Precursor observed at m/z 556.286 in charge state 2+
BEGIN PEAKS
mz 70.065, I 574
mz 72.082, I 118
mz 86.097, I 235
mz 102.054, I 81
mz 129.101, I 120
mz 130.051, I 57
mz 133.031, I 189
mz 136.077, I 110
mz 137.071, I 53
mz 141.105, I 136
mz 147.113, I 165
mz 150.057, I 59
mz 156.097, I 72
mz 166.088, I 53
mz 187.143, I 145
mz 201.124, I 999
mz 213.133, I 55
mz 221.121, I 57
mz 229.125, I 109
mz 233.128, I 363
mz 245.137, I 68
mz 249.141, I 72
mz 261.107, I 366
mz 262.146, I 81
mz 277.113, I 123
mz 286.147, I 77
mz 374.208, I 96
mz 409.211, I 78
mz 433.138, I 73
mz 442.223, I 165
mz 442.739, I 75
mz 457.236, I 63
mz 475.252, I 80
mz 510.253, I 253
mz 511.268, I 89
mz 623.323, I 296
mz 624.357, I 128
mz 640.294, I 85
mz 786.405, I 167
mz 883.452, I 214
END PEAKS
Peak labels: 147.113: y1 +K | 262.146: y2 +D | 409.211: y3 +F | 510.253: y4 +T | 623.323: y5 +L | 786.405: y6 +Y | 883.452: y7 +P | 442.223: y7(2+) | 229.125: b2 +DL | 129.101: y1-18 | 201.124: a2 | 374.208: internal LPY | 475.252: internal PYLT | 70.065: P immonium | 86.097: L/I immonium | 136.077: Y immonium
Assignment: DLPYLTFDK (99%)
Modified residues: none; Share of listed intensity explained: 58%; Organism: Apis mellifera; Measured neutral mass: 1110.557 Da; Termini: one end was not made by the enzyme; Order not fixed by the main ion series: D1-L2

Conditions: Sample from Apis mellifera. Experimental condition: material: sperm; time: adult male, 2-3 weeks after emergence; method: MudPIT, strong cation exchange then C18, Agilent QTOF. The protease here was trypsin.